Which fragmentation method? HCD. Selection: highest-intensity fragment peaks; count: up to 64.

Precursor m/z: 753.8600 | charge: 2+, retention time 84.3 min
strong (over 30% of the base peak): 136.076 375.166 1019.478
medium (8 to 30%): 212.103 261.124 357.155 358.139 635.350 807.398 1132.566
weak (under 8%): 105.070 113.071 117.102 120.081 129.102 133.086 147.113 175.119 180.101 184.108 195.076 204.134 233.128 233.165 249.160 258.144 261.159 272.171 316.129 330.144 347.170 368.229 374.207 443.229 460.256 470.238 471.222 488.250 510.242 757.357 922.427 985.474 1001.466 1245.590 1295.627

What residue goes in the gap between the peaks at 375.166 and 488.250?
The spacing of 113.084 matches leucine or isoleucine (L/I), whose residue mass is 113.084.

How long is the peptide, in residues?
The peptide has 13 residues.

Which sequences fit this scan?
{"NPYIPN[+0.9840]GDYSPLR": "high, 90%"}

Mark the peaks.
175.12 -> y1+ | 635.35 -> y5+ | 807.40 -> y7+ | 922.43 -> y8+ | 1019.48 -> y9+ | 510.24 -> y9++ | 1132.57 -> y10+ | 1295.63 -> y11+ | 212.10 -> b2+ | 375.17 -> b3+ | 488.25 -> b4+ | 757.36 -> b7+ | 368.23 -> y3-NH3+ | 1001.47 -> y9-H2O+ | 195.08 -> b2-NH3+ | 357.16 -> b3-H2O+ | 358.14 -> b3-NH3+ | 470.24 -> b4-H2O+ | 471.22 -> b4-NH3+ | 184.11 -> a2+ | 347.17 -> a3+ | 460.26 -> a4+ | 233.13 -> PY-CO internal | 261.12 -> PY internal | 374.21 -> PYI internal | 136.08 -> immonium Y

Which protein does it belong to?
Complement factor H (CFH, P08603), residues 269 to 281.

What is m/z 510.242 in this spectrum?
The ion at m/z 510.242 is y9++, corresponding to the last 9 residues (PNGDYSPLR), charge 2+.

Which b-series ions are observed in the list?
b2, b3, b4 and b7.